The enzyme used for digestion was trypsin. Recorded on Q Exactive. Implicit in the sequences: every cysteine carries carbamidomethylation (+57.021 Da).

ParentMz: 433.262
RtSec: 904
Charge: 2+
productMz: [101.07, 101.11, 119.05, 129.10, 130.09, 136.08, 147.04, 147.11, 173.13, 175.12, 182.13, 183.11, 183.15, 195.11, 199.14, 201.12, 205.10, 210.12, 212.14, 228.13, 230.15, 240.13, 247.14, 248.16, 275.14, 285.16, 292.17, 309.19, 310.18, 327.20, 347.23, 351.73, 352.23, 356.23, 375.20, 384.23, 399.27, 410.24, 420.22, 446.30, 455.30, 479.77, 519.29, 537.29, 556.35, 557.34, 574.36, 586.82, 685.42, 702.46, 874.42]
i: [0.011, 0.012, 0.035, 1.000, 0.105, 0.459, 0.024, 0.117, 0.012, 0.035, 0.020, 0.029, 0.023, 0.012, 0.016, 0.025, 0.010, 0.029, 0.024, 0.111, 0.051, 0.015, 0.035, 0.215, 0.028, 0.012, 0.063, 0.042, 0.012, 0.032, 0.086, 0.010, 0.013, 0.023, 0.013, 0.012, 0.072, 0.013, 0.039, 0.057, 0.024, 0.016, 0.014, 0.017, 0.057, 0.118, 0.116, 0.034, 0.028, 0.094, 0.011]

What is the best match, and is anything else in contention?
{"YKQVVTK": "99%"}

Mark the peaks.
101.07 → immonium Q
101.11 → immonium K
129.10 → y1-H2O
130.09 → y1-NH3
136.08 → immonium Y
147.11 → y1
173.13 → internal VT-CO
183.11 → internal VT-H2O
199.14 → internal VV
201.12 → internal VT
228.13 → internal QV
230.15 → y2-H2O
248.16 → y2
275.14 → b2-NH3
292.17 → b2
327.20 → internal QVV
347.23 → y3
351.73 → y6(2+)
356.23 → internal KQV
420.22 → b3
446.30 → y4
455.30 → internal KQVV
519.29 → b4
556.35 → y5-H2O
557.34 → y5-NH3
574.36 → y5
685.42 → y6-NH3
702.46 → y6

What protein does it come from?
P83100 family protein (TPHV1_40016, A0A0B7GVL0, Treponema phagedenis), residues 151 to 157; number of other genes with the same peptide: 1.

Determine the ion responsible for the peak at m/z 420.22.
m/z 420.22 is b3: the first 3 residues (YKQ), charge 1+.

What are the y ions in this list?
y1, y2, y3, y4, y5 and y6.

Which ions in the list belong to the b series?
b2, b3 and b4.